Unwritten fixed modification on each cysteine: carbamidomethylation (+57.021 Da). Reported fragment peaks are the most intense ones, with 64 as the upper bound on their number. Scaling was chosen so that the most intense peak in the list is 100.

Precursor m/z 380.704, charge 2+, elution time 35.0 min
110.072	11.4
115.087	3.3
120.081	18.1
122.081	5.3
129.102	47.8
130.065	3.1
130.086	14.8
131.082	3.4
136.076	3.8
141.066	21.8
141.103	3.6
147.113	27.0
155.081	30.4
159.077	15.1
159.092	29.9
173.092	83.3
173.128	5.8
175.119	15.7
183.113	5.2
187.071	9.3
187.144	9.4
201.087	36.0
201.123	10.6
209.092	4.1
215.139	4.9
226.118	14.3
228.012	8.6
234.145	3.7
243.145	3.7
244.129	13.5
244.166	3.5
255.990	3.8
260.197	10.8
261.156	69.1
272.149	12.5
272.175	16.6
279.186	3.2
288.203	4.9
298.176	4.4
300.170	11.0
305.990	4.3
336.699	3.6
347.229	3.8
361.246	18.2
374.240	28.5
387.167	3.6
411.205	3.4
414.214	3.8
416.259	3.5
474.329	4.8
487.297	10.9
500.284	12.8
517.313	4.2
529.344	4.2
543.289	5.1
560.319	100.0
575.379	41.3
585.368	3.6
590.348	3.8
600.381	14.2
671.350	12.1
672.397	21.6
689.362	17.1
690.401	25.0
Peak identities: 129.102 y1-18; 130.086 y1-17; 147.113 y1; 159.092 W immonium; 173.092 a2; 201.087 b2; 243.145 y2-18; 244.129 y2-17; 261.156 y2; 272.149 y4-17^2+; 272.175 int WL-28; 300.170 int WL; 374.240 y3; 387.167 b3; 414.214 int WLN; 543.289 y4-17; 560.319 y4; 671.350 y5-18; 689.362 y5
Proposed peptides:
* AEWLNK	99%
Monoisotopic mass: 759.3915 Da | Observed mass: 759.393 Da

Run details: Sample: Homo sapiens. Protease used: trypsin. The peptide ions were fragmented by HCD.